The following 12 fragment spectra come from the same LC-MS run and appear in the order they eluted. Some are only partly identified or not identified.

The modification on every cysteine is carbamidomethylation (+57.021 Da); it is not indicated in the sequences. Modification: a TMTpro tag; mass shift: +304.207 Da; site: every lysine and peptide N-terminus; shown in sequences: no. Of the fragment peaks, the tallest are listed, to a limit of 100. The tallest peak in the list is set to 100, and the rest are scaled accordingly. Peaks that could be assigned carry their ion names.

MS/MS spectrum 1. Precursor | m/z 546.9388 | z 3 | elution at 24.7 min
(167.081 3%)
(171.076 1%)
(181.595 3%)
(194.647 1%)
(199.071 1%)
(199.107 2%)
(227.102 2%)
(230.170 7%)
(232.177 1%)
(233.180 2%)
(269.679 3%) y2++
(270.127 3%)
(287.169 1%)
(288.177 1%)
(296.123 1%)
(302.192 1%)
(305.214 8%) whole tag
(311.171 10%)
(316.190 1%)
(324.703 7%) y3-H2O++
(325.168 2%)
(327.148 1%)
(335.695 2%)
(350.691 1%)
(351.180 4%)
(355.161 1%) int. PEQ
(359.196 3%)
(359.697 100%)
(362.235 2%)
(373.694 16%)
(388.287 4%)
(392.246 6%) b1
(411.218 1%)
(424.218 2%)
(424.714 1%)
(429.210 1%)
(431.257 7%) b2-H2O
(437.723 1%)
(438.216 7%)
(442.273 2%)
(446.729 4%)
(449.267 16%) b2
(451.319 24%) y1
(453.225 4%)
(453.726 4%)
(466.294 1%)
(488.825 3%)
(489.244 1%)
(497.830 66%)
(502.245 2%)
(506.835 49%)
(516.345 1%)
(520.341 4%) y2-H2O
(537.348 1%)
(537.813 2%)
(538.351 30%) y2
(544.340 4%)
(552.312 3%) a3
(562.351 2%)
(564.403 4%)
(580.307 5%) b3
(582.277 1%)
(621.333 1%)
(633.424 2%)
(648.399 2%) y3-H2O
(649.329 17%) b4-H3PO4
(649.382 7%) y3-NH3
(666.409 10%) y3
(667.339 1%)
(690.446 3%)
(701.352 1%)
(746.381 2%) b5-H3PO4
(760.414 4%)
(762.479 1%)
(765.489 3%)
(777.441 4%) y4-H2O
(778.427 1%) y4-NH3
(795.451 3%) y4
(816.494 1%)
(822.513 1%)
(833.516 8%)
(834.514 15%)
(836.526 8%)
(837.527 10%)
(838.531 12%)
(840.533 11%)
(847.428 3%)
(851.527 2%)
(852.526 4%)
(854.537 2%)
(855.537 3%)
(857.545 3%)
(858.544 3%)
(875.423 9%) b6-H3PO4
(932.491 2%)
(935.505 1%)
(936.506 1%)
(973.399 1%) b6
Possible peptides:
1. SGMS[+79.9663]PEQSK | 99%
Monoisotopic mass: 1637.7981 Da | Residues the ladder does not order: S4-P5

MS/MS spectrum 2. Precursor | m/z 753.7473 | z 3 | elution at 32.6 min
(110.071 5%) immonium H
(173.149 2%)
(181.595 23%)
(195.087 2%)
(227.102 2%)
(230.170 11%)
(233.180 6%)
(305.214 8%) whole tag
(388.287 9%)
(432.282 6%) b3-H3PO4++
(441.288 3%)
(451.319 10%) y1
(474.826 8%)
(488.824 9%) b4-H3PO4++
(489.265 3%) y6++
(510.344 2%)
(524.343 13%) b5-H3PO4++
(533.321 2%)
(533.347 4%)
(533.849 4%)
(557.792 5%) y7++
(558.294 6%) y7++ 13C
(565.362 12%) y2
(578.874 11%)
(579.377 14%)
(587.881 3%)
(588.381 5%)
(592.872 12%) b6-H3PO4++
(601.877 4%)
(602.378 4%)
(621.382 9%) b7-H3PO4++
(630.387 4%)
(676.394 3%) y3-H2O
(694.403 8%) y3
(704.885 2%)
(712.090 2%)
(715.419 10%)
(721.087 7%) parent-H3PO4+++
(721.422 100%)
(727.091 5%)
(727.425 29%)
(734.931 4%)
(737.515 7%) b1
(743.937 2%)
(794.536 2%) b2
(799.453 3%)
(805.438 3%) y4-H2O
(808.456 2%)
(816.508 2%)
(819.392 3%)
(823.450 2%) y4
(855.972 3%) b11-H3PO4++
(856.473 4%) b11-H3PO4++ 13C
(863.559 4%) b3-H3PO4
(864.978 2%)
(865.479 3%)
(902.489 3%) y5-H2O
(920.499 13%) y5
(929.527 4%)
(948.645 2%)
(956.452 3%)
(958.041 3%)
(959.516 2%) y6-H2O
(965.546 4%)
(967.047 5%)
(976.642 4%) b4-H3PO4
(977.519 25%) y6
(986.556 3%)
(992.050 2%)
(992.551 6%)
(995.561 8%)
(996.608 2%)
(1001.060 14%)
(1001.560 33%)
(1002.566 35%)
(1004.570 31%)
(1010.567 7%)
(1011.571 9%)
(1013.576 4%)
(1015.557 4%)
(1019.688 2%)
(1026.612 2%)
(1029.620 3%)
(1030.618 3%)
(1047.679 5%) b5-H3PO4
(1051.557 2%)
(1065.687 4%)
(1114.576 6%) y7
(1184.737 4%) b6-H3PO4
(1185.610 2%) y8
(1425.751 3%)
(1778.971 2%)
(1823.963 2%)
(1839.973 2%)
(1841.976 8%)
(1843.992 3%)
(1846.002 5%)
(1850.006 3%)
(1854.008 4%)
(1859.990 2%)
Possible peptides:
1. KGS[+79.9663]LAHGPEENK | 99%
Monoisotopic mass: 2258.2242 Da | Residues the ladder does not order: S3-L4

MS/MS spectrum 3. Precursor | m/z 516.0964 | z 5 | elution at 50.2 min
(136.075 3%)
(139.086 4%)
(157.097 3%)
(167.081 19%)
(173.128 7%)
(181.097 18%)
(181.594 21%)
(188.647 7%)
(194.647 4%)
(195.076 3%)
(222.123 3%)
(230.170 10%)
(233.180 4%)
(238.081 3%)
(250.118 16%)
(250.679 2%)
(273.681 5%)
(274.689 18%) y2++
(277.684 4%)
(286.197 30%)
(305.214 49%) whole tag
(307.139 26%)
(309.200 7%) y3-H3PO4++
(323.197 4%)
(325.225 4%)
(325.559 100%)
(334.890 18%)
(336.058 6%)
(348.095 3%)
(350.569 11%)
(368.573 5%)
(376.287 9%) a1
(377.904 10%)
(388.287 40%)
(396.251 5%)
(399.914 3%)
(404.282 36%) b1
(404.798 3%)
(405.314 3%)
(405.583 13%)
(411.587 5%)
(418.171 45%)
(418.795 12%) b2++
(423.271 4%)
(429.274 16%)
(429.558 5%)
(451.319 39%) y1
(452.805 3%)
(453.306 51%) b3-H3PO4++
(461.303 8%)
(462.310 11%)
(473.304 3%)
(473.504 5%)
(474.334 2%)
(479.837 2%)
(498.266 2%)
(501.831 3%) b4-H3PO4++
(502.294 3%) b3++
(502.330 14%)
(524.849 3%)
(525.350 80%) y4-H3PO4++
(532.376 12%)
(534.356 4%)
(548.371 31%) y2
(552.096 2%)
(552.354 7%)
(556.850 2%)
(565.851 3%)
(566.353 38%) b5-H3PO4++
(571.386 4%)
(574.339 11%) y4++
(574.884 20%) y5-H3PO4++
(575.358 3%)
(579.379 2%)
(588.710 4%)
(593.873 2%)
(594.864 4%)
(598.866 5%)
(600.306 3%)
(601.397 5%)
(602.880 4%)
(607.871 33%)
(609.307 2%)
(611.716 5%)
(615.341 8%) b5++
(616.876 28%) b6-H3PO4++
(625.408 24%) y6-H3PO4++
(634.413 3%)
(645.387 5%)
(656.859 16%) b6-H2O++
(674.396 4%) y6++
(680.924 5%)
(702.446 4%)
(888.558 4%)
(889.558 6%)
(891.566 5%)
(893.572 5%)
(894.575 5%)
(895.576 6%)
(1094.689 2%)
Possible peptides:
1. VKS[+79.9663]PETVKS[+79.9663]PK | 99%
Monoisotopic mass: 2575.4534 Da | Residues the ladder does not order: P4-E5, T6-V7, K8-S9

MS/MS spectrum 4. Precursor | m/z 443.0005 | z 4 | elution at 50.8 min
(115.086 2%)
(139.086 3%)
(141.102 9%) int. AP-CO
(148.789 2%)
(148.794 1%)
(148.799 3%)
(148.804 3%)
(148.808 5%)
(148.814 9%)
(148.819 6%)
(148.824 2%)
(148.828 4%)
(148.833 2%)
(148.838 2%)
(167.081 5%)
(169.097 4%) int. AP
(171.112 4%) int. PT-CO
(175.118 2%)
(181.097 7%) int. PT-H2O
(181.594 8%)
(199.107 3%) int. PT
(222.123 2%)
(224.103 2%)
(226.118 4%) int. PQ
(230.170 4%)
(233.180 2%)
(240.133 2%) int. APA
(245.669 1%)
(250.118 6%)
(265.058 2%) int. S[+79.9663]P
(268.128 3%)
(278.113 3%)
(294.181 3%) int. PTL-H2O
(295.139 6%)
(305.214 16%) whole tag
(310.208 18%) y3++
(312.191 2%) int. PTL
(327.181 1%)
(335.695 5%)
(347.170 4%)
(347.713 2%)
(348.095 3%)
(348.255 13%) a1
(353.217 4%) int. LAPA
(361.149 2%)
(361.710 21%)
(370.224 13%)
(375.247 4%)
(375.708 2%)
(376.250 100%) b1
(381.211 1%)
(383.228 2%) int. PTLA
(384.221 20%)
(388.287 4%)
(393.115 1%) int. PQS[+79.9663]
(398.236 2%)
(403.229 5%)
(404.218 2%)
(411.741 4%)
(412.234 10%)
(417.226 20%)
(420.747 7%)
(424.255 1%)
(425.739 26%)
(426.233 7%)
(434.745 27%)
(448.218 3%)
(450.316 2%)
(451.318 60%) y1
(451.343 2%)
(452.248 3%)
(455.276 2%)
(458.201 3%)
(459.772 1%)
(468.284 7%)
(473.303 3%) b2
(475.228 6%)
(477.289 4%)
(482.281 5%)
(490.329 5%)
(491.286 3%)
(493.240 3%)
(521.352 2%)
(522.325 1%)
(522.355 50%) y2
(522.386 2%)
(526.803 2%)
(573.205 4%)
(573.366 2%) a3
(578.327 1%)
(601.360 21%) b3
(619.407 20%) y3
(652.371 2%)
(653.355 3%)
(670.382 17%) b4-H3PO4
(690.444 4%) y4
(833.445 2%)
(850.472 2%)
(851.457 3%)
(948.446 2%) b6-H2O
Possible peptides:
1. APQS[+79.9663]PTLAPAK | 99%
Monoisotopic mass: 1767.9781 Da | Residues the ladder does not order: S4-L7

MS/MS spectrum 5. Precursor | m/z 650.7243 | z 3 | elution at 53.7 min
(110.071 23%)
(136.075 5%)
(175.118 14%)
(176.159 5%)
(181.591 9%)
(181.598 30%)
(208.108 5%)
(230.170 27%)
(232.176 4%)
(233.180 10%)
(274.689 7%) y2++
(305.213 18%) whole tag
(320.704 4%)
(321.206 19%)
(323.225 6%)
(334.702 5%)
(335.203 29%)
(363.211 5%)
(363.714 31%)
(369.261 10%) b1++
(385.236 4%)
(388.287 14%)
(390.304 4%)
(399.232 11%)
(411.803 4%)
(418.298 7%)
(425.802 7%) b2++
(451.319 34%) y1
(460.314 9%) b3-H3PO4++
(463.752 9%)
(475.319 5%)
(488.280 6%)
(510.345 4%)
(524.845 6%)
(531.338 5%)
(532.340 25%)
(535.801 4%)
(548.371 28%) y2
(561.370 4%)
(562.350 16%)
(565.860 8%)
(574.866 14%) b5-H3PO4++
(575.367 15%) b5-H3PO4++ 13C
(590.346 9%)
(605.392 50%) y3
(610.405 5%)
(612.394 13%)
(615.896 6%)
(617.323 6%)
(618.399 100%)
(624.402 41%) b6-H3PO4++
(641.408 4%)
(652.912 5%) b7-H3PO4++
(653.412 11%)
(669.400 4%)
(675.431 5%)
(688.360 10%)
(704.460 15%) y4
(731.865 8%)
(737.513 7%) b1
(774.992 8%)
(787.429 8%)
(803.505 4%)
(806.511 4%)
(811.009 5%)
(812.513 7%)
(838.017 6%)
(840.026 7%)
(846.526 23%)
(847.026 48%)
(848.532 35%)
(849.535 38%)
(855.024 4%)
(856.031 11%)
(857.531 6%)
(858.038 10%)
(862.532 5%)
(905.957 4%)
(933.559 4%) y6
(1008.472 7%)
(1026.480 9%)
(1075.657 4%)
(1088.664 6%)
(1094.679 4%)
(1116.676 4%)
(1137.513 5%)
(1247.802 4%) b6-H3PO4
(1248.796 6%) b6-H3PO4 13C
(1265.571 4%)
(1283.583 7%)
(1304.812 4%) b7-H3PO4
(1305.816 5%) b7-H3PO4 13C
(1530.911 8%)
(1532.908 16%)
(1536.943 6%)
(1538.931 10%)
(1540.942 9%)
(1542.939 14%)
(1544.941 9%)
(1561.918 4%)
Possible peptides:
1. KLS[+79.9663]QTVGPK | 98%
Monoisotopic mass: 1949.1532 Da | Residues the ladder does not order: Q4-T5

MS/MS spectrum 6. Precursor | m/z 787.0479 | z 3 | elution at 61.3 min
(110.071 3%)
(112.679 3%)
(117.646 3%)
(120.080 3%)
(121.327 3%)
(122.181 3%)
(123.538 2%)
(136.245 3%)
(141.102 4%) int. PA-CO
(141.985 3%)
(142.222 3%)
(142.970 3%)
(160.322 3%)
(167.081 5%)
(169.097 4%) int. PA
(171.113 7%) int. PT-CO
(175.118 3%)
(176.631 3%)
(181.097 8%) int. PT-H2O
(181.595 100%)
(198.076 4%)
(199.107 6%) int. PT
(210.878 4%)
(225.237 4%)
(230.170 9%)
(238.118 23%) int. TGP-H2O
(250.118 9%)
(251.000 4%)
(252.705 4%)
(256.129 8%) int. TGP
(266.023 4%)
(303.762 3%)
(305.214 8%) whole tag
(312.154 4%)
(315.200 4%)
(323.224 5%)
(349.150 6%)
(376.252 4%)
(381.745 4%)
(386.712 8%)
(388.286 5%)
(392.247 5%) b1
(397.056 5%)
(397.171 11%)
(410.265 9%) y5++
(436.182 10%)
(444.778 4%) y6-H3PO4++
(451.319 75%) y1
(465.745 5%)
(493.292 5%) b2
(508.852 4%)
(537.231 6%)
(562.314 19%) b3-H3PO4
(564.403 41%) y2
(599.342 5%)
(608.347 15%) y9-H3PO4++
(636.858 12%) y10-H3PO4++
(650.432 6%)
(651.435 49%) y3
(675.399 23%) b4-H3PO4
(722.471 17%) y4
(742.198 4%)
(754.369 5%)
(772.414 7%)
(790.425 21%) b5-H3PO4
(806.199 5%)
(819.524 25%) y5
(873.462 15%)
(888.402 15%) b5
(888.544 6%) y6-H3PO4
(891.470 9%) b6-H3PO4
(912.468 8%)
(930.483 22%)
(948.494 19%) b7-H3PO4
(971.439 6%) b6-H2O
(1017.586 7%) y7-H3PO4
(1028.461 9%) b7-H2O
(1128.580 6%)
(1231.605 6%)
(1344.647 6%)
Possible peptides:
1. STS[+79.9663]IDTGPTES[+79.9663]PASLK | 95%
Monoisotopic mass: 2358.1254 Da | Residues the ladder does not order: S3-D5, T6-S11

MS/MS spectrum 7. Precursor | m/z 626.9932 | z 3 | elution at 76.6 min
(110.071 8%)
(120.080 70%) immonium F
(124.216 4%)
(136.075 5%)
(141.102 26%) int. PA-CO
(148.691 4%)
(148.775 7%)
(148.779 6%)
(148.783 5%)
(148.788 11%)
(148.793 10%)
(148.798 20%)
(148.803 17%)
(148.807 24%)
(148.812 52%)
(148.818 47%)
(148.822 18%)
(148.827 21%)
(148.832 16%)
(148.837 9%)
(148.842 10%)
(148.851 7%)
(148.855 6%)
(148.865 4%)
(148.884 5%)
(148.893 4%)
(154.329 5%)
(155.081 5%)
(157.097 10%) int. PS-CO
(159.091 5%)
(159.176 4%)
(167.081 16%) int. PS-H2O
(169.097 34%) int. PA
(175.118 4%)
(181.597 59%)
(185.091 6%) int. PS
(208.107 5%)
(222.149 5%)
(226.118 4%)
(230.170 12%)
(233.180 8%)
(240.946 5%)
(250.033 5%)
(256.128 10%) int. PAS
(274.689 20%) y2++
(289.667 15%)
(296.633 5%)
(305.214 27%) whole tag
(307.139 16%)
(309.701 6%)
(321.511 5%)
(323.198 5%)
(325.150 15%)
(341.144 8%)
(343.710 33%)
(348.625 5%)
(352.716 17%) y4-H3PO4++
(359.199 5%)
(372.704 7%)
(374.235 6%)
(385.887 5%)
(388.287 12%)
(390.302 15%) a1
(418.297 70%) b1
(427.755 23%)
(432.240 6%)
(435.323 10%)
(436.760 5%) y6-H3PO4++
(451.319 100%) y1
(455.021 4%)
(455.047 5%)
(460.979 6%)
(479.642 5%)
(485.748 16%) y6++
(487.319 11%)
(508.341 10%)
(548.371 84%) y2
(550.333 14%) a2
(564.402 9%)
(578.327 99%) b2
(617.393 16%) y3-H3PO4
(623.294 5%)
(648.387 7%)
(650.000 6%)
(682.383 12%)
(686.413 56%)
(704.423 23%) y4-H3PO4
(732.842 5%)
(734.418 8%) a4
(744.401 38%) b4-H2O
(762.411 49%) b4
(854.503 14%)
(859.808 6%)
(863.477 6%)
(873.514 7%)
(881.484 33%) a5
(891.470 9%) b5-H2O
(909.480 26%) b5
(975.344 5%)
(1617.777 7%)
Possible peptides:
1. LCPSFPASS[+79.9663]PK | 95%
Monoisotopic mass: 1877.9608 Da | Residues the ladder does not order: P3-S4, P6-S9

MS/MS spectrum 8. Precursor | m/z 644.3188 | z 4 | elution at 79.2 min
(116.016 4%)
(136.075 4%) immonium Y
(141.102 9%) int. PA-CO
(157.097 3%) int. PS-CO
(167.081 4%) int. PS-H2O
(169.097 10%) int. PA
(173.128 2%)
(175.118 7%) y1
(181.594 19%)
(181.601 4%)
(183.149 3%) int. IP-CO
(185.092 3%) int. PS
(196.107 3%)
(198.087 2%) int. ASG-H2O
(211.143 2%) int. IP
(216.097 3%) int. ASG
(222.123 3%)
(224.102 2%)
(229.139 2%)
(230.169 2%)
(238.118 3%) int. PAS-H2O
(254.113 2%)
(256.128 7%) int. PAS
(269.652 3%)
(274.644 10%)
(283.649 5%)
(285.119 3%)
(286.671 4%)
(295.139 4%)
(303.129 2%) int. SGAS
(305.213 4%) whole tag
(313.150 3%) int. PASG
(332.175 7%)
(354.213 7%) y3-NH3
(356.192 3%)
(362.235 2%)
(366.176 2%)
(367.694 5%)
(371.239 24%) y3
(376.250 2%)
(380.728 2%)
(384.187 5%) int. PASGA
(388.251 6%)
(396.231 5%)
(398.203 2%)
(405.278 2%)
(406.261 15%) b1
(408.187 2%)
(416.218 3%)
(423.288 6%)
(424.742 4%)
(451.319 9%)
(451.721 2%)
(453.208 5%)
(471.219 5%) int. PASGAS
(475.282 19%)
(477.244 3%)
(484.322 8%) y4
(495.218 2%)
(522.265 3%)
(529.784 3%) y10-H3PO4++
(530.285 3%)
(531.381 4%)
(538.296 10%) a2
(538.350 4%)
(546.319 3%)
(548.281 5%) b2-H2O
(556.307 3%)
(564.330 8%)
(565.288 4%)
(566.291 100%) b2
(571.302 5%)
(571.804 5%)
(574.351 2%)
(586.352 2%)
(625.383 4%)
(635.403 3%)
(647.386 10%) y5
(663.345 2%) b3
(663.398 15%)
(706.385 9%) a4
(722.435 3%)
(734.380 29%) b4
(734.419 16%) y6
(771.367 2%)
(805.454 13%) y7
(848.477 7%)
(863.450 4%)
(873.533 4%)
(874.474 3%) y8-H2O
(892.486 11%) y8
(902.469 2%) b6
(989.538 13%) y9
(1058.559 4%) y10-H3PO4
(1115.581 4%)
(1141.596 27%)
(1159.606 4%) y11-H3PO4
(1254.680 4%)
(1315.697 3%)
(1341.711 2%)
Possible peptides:
1. TCPAPASGASLTS[+79.9663]PSASYIPVR | 98%
Monoisotopic mass: 2573.2521 Da | Residues the ladder does not order: P5-A6, S7-S13, P20-V21

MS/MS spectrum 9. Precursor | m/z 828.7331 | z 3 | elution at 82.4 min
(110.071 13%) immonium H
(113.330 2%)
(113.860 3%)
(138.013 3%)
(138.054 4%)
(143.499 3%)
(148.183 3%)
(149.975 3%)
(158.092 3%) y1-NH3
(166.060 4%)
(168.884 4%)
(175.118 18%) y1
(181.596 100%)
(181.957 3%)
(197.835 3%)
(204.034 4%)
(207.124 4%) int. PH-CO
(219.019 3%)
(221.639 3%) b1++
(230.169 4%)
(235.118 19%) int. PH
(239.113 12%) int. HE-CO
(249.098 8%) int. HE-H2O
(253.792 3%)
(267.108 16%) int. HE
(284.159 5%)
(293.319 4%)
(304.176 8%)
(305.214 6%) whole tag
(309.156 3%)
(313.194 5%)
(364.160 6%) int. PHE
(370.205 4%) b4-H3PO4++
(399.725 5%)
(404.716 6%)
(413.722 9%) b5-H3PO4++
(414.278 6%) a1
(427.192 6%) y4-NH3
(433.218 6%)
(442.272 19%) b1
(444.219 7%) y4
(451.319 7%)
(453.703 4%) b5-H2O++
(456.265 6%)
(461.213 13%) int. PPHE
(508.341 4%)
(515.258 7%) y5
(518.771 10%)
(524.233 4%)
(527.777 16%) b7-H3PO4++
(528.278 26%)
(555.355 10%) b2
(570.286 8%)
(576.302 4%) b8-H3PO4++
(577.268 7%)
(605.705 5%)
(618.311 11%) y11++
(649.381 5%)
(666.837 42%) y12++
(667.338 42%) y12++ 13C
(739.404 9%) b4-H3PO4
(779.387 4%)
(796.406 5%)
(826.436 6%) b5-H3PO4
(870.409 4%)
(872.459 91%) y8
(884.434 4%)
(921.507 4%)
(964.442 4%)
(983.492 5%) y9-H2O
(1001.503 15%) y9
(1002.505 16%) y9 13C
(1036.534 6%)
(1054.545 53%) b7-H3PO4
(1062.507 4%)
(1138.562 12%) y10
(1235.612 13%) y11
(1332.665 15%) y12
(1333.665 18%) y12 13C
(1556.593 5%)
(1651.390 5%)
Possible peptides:
1. HLS[+79.9663]DSLDPPHEPLFAGPDR | 95%
2. HLSDS[+79.9663]LDPPHEPLFAGPDR | 5%
Monoisotopic mass: 2483.1807 Da | Residues the ladder does not order: S3-D7, P12-F14, G16-D18

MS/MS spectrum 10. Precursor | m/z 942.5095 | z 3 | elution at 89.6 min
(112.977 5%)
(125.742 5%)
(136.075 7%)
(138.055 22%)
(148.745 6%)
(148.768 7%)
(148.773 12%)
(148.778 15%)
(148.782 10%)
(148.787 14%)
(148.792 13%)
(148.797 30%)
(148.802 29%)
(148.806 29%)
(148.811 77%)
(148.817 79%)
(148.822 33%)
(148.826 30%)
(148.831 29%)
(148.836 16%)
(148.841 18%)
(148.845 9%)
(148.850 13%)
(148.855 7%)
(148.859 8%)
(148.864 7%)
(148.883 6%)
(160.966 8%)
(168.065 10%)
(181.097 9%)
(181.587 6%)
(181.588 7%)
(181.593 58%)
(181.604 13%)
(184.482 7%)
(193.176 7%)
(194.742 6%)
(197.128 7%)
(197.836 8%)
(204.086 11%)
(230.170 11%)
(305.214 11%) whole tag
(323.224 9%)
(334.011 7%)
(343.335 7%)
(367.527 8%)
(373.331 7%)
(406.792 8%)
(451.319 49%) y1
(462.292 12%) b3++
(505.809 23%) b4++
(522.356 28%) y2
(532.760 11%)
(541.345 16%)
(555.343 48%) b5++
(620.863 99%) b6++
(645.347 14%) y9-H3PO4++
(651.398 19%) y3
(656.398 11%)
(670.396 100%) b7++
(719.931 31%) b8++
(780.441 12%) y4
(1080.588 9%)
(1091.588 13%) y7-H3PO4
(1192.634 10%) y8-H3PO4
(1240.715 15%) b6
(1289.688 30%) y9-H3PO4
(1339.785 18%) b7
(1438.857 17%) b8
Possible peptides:
1. KGESVMVVPTLS[+79.9663]EEEAK | 95%
Monoisotopic mass: 2824.5115 Da | Residues the ladder does not order: K1-E3, P9-E13

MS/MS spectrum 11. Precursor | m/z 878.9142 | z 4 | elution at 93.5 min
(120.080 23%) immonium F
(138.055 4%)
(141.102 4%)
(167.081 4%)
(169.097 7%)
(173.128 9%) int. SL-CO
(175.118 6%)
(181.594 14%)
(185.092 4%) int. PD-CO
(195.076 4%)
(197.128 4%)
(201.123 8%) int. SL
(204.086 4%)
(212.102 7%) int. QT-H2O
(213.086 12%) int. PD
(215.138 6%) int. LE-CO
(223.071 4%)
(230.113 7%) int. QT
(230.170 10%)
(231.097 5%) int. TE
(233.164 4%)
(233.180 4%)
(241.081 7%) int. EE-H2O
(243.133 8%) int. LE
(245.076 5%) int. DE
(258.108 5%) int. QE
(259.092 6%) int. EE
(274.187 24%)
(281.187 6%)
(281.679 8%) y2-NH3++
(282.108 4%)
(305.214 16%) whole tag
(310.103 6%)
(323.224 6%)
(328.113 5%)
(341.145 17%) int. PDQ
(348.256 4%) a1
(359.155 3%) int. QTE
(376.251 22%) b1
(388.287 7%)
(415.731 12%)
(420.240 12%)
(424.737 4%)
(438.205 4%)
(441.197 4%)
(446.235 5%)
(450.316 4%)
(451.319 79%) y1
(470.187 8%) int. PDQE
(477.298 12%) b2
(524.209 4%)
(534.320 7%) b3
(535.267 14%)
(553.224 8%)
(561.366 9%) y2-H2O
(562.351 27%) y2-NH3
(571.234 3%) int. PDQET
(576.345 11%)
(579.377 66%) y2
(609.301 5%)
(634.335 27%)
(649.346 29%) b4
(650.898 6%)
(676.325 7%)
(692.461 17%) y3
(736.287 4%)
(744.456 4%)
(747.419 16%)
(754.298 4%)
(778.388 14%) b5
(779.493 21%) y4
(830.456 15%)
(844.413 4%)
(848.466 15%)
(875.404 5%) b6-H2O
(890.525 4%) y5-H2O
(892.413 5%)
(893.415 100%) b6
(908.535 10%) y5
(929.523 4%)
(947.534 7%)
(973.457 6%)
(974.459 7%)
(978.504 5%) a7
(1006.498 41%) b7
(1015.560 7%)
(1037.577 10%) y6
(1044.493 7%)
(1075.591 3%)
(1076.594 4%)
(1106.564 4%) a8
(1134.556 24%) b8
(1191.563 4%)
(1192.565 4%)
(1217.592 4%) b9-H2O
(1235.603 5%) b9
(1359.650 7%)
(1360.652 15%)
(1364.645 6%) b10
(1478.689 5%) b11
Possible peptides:
1. ATGDEDLQTENS[+79.9663]PDQETFLEESLQK | 75%
2. ATGDEDLQTENSPDQET[+79.9663]FLEESLQK | 25%

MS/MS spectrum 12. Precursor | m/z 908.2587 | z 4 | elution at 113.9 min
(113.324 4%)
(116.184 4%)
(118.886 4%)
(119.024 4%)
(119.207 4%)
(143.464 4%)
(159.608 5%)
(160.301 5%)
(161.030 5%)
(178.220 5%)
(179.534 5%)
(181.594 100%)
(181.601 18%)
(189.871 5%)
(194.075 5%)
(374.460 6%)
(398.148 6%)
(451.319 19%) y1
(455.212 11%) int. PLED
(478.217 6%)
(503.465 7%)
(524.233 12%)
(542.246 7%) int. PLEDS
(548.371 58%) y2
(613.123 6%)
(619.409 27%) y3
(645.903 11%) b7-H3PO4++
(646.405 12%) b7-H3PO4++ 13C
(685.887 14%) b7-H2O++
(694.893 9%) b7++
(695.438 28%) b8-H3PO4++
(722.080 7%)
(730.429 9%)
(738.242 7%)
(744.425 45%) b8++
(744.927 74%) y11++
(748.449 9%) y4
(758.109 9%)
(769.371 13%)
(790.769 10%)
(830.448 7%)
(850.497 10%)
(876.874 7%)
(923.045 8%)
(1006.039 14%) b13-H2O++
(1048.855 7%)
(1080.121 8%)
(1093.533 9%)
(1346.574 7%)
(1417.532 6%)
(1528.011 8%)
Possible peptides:
1. KLSNGS[+79.9663]IVPLEDSLNLIEVATEAPK | 50%
2. KLS[+79.9663]NGSIVPLEDSLNLIEVATEAPK | 40%

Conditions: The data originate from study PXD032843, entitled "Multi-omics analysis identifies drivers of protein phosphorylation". organism=Mus musculus. Urea lysis, reduction/alkylation, Lys-C/trypsin digestion, TMT16plex (heart, kidney) or TMT11plex (liver) labelling with pooled reference channel, Fe-NTA phosphopeptide enrichment; nanoLC on Orbitrap Eclipse/Lumos, SPS-MS3, FAIMS. Sample conditions: strain: Collaborative Cross strains (mixed in multiplex); material: heart; treatment: fasted 6 hours; extract: Fe-NTA phosphopeptide enrichment; multiplexed samples: male and female mice of 58 Collaborative Cross strains plus pooled reference. Protease for the digest: trypsin. Spectra were acquired by HCD fragmentation.